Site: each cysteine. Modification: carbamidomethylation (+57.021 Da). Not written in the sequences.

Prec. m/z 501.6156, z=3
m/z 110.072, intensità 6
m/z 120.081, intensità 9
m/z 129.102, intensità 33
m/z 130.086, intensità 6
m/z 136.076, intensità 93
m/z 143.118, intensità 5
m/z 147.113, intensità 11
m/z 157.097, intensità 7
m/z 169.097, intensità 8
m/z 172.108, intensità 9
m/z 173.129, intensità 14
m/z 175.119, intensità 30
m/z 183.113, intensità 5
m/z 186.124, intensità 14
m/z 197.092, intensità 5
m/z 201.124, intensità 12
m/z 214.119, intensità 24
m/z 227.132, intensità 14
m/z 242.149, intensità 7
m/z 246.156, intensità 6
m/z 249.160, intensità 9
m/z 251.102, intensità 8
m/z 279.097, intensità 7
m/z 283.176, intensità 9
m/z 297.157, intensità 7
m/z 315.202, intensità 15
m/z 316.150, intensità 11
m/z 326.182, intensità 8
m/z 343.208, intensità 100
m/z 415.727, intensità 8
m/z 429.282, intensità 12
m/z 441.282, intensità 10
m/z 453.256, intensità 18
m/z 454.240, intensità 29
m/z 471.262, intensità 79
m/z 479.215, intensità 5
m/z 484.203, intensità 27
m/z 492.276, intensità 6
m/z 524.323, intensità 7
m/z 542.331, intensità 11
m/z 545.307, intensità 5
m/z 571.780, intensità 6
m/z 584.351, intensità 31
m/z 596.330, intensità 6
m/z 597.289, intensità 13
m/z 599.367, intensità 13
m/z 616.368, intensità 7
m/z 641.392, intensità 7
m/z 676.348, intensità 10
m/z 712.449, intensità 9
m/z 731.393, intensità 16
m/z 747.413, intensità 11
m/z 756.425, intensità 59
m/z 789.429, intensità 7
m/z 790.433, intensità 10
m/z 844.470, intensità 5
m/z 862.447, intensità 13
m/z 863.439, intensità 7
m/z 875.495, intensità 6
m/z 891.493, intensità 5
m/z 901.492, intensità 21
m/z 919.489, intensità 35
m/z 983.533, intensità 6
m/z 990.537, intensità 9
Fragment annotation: 175.119 = y_1 | 246.156 = y_2 | 343.208 = y_3 | 172.108 = y_3^2 | 471.262 = y_4 | 584.351 = y_5 | 747.413 = y_6 | 862.447 = y_7 | 441.282 = b_4 | 542.331 = b_5 | 641.392 = b_6 | 756.425 = b_7 | 919.489 = b_8 | 326.182 = y_3-17 | 453.256 = y_4-18 | 454.240 = y_4-17 | 524.323 = b_5-18 | 891.493 = a_8 | 169.097 = internal PA | 173.129 = internal VT-28 | 183.113 = internal VT-18 | 186.124 = internal VN-28 | 201.124 = internal VT | 214.119 = internal VN | 242.149 = internal IQ | 251.102 = internal DY-28 | 279.097 = internal DY | 297.157 = internal QPA | 316.150 = internal TVD | 479.215 = internal TVDY | 136.076 = imm(Y)
Potential peptides:
1. KVNVTVDYIQPAR 99%
Formula: C67H111N19O20; Error: -0.2 ppm; Matched intensity: 67%; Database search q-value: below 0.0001; Organism: Nezara viridula; Neutral mass: 1501.825 Da; Order not shown by the fragments: K1-V4

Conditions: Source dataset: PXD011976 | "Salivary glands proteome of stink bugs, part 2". Sample organism: Nezara viridula. Sample details: material: salivary glands; sex and stage: mature female; extract: soluble protein extract, trypsin digest. The proteins underwent trypsin digestion. Instrument for these spectra: Q Exactive Plus.